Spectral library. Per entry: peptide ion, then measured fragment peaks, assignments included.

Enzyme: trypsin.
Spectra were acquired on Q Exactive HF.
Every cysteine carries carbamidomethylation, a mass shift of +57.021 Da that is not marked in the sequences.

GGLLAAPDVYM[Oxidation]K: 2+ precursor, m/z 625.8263
165.102 186
185.128 179 int(LA)
200.140 85 a3
207.113 81
213.087 80 int(PD)
228.134 999 b3
230.080 67
230.152 64 y2-CH4SO
254.150 104
271.175 313
276.135 228
294.149 277 y2
299.171 346
312.156 233 int(PDV)
313.223 104 a4
325.187 194
341.218 91 b4
342.215 100
367.233 99
370.207 97
384.258 107 a5
384.686 59 y6++
393.213 90 y3-CH4SO
412.258 71 b5
447.231 69
455.298 86
457.212 298 y3
492.284 107 y4-CH4SO
521.276 105
556.280 242 y4
671.303 70 y5
704.357 599 y6-CH4SO
749.379 101
768.359 689 y6
775.401 280 y7-CH4SO
808.382 70
839.401 307 y7
846.437 355 y8-CH4SO
910.432 508 y8
976.526 88
Match probability: 99%

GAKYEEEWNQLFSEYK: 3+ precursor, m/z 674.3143
159.091 999 immonium W
187.086 145
199.070 60
226.081 85
243.108 93 int(NQ)
284.102 122
293.112 145 int(YE)
298.118 77
310.175 663 y2
346.138 141
420.226 117 b4
421.206 123 y3-H2O
439.219 82 y3
448.730 79 y7-H2O++
526.248 421 y4
549.261 106 b5
658.619 94
679.295 90
786.400 400 y6
807.222 94
807.357 307 b7
897.446 139 y7-NH3
914.460 129 y7
993.444 115 b8
994.429 126
Match probability: 99%